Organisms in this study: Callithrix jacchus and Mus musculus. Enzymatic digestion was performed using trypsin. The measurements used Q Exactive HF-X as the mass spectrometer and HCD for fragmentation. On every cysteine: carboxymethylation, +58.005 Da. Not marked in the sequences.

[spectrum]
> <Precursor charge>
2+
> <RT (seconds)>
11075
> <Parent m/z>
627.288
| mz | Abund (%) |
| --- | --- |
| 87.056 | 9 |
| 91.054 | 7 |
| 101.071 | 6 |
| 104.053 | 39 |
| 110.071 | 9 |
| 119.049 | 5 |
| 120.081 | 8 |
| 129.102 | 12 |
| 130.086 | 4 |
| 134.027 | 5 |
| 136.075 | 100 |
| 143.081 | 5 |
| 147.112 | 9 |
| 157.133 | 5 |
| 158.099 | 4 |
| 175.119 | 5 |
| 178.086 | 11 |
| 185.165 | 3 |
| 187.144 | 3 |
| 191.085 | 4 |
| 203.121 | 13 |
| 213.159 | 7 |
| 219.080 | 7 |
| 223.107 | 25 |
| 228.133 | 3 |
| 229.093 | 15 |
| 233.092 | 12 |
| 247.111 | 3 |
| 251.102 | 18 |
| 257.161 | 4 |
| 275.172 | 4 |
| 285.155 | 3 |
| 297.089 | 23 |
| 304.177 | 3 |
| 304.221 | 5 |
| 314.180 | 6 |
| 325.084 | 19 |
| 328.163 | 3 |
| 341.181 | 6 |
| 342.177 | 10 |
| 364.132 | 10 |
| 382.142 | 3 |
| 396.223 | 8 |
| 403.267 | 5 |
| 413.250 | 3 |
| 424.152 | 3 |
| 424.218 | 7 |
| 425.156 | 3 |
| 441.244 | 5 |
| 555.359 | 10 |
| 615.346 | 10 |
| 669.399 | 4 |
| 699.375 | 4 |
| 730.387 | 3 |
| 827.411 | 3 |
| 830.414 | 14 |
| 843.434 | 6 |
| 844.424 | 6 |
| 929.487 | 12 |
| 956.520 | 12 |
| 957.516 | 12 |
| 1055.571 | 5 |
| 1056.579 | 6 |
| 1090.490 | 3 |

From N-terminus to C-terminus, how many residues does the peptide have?
10 residues in total.

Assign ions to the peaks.
y1 175.119 | y5 555.359 | y6 669.399 | y7 830.414 | y8 929.487 | y9 1090.490 | b2 325.084 | b3 424.152 | y2-NH3 257.161 | a2 297.089 | internal-NPAL 396.223 | Imm-N 87.056 | Imm-Y 136.075

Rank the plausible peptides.
YCVCNPALVR
Confidence in the match: very strong, 99%
Further peaks fit a co-eluting peptide: YSMVGGNLVINNPDKQK, 3+, precursor 626.33. Ions: y1 147.112 | b2 251.102 | y2 275.172 | b3 382.142 | y3 403.267 | y5 615.346 | y7 843.434